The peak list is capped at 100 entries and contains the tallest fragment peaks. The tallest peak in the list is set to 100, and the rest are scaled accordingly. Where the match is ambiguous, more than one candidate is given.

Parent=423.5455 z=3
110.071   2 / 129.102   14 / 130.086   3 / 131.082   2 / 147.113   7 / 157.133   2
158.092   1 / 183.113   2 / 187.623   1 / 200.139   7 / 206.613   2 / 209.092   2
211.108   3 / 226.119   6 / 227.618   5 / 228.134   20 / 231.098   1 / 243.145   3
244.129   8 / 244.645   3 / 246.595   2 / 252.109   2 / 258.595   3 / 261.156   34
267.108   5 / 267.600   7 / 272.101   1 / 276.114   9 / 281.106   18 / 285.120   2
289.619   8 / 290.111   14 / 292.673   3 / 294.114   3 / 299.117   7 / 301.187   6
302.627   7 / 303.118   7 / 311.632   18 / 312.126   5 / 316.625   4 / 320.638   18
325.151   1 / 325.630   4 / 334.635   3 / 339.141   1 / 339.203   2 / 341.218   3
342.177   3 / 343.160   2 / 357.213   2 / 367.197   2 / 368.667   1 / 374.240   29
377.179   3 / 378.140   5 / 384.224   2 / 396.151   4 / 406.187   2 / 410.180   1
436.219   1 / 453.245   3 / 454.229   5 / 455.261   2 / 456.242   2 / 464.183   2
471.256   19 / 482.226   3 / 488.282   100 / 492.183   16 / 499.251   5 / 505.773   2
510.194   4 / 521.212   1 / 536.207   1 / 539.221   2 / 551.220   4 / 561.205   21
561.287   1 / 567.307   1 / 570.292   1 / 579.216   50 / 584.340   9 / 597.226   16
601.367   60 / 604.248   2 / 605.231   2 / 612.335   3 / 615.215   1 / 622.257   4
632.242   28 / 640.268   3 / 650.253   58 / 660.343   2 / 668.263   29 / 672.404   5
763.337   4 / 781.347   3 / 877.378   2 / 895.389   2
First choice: EEHNSALNLNK (confidence 99%)
Modifications: none
Chemical formula: C52H85N17O20
Calculated monoisotopic mass: 1267.6157 Da
Backbone bonds with an ion: 10 of 10
Order taken from the database: none
Ions assigned: 110.071 = imm H | 129.102 = y(1)-H2O | 130.086 = y(1)-NH3 | 131.082 = y(2) 2+ | 147.113 = y(1) | 187.623 = y(3) 2+ | 200.139 = internal LN-CO | 228.134 = internal LN | 231.098 = a(2) | 243.145 = y(2)-H2O | 244.129 = y(2)-NH3 | 244.645 = y(4) 2+ | 246.595 = b(4)-H2O 2+ | 252.109 = internal HN | 261.156 = y(2) | 267.108 = internal EH | 290.111 = b(5)-H2O 2+ | 292.673 = y(5)-NH3 2+ | 299.117 = b(5) 2+ | 301.187 = y(5) 2+ | 325.630 = b(6)-H2O 2+ | 334.635 = b(6) 2+ | 339.141 = internal HNS | 341.218 = internal LNL | 342.177 = internal NLN | 357.213 = y(3)-NH3 | 374.240 = y(3) | 378.140 = b(3)-H2O | 396.151 = b(3) | 410.180 = internal HNSA | 455.261 = internal LNLN | 471.256 = y(4)-NH3 | 488.282 = y(4) | 492.183 = b(4)-H2O | 505.773 = y(9) 2+ | 510.194 = b(4) | 561.287 = y(10)-H2O 2+ | 570.292 = y(10) 2+ | 579.216 = b(5)-H2O | 584.340 = y(5)-NH3 | 597.226 = b(5) | 601.367 = y(5) | 640.268 = a(6) | 650.253 = b(6)-H2O | 668.263 = b(6) | 672.404 = y(6) | 763.337 = b(7)-H2O | 781.347 = b(7) | 877.378 = b(8)-H2O | 895.389 = b(8)

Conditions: MS2 fragmentation method: HCD. Origin: chemical peptide synthesis.